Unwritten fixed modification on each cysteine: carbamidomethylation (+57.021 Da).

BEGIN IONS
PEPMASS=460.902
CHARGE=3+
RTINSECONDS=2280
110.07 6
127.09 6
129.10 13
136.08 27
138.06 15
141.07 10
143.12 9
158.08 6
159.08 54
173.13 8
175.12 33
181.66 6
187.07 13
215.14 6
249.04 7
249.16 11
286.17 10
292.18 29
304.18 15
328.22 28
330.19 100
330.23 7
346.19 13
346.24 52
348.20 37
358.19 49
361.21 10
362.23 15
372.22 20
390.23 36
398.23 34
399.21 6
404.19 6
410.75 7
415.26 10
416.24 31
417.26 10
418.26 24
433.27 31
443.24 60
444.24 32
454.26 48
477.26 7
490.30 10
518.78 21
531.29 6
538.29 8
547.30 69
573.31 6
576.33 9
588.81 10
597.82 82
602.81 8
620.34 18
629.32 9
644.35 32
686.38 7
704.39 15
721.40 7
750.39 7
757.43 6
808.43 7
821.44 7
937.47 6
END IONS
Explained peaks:
175.12: y1
361.21: y5^2+
410.75: y6^2+
454.26: y7^2+
518.78: y8^2+
547.30: y9^2+
597.82: y10^2+
187.07: b2
477.26: y3-17
576.33: y4-17
704.39: y5-17
538.29: y9-18^2+
588.81: y10-18^2+
159.08: a2
136.08: immonium Y
Assignment: DATGESVQVYRR, probability 99%
PTMs: none
Chemical formula: C57H93N19O21
Monoisotopic mass: 1379.6793 Da
Share of listed intensity explained: 32%
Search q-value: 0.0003
Species: Mycobacterium tuberculosis
Observed mass: 1379.684 Da

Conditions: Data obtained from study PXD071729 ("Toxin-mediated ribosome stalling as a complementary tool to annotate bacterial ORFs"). This sample is of Mycobacterium tuberculosis H37Rv origin. The enzyme used for digestion was trypsin. MS used: Orbitrap Eclipse.